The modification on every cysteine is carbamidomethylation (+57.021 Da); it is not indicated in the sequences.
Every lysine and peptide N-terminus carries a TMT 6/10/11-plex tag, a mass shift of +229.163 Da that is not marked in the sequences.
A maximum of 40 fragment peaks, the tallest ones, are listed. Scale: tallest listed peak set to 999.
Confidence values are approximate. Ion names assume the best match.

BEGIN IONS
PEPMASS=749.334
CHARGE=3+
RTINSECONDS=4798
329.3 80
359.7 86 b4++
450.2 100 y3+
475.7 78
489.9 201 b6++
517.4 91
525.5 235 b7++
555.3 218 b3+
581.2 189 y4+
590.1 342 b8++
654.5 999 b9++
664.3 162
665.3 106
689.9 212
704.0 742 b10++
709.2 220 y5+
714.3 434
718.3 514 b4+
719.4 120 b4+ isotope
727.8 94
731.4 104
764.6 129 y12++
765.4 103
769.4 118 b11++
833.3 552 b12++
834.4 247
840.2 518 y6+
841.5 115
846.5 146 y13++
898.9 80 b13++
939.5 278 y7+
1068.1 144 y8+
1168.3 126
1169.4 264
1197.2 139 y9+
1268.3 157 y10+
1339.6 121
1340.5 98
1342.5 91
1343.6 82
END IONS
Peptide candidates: {"TSHYPYAEEVMQMCDR": "near certain, 99%"}
Monoisotopic mass: 2244.9805 Da
Matched intensity: 70%
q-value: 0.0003
From protein: Beta-glucuronidase (GUSB, P08236)
Order taken from the database: T1-H3, P5-Y6, C14-R16

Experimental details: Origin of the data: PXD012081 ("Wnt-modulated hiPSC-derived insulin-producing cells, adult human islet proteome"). Species: Homo sapiens. Sample conditions: run type: fraction series; material: hiPSC-derived pancreatic endocrine cells and adult pancreatic islets (mixed in TMT pool); extract: basic pH reversed-phase peptide fraction. The peptides come from proteins digested with trypsin. Instrument: Orbitrap Fusion, CID. The fragment scans are low resolution (about ±0.5 m/z).